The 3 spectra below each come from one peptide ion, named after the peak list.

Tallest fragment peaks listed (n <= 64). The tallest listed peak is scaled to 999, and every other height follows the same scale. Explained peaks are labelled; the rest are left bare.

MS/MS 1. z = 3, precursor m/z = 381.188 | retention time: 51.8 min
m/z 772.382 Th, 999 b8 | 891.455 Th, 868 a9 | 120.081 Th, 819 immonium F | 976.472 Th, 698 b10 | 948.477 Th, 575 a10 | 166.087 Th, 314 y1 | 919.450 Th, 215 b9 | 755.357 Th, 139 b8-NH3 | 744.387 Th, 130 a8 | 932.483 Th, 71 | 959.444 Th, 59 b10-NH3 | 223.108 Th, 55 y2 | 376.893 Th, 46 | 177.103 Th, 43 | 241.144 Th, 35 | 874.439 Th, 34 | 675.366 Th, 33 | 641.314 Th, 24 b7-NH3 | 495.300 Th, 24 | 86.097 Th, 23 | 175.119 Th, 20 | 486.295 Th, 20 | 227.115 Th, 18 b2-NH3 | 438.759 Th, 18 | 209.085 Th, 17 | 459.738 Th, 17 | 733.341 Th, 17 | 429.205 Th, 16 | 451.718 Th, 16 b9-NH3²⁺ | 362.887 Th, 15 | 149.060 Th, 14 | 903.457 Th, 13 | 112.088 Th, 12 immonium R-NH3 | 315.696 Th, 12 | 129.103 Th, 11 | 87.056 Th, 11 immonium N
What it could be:
1. SRSGRGGNFGF	90%
Share of listed intensity explained: 91%; Taxon: Homo sapiens; Precursor neutral mass: 1140.542 Da

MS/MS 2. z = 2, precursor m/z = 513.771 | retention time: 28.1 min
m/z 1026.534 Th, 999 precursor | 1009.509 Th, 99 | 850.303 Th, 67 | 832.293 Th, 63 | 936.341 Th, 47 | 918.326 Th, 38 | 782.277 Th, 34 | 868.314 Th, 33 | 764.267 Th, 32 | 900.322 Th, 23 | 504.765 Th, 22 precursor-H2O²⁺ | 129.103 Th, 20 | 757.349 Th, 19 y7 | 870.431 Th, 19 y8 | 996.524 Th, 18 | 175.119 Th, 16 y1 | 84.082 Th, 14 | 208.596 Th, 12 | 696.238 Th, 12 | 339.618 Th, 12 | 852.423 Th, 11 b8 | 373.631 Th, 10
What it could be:
1. RISSSSFSR	90%
Share of listed intensity explained: 67%; Taxon: Homo sapiens; Precursor neutral mass: 1025.527 Da

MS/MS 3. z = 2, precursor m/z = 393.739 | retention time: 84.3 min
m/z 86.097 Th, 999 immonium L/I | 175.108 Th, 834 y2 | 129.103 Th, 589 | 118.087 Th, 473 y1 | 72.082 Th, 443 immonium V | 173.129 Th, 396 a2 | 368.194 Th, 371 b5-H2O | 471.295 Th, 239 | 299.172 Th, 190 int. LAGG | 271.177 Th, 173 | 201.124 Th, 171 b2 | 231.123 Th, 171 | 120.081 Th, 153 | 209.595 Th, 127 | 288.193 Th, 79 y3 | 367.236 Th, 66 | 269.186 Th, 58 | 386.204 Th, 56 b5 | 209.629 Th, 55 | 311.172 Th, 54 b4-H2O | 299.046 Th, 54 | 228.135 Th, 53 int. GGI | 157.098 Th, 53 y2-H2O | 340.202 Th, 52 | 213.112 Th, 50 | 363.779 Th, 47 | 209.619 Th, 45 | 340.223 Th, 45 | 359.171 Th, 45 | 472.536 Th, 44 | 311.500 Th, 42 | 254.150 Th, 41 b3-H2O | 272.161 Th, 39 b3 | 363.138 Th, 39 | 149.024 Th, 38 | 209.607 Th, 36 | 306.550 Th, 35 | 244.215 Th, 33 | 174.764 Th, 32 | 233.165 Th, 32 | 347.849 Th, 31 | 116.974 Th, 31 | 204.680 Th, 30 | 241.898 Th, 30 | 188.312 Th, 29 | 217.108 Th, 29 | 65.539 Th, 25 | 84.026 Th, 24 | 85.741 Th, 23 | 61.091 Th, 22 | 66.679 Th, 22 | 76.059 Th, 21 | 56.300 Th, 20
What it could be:
1. SLAGGIIGV	90%
Share of listed intensity explained: 62%; Taxon: Homo sapiens; Precursor neutral mass: 785.463 Da

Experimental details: Organism of origin: Homo sapiens. Tumor homogenized in CHAPS lysis buffer; MHC class I peptides immunoprecipitated with W6/32 antibody beads, dried; nano-LC C18 56-min gradient on Q Exactive HF, data-dependent top-20 MS/MS. Sample details: material: ovarian tumor tissue; clinical group: high-grade serous ovarian carcinoma; extract: MHC class I immunoprecipitated peptides (W6/32). The peptides were not produced by a protease digestion step. MS/MS acquired on Q Exactive HF.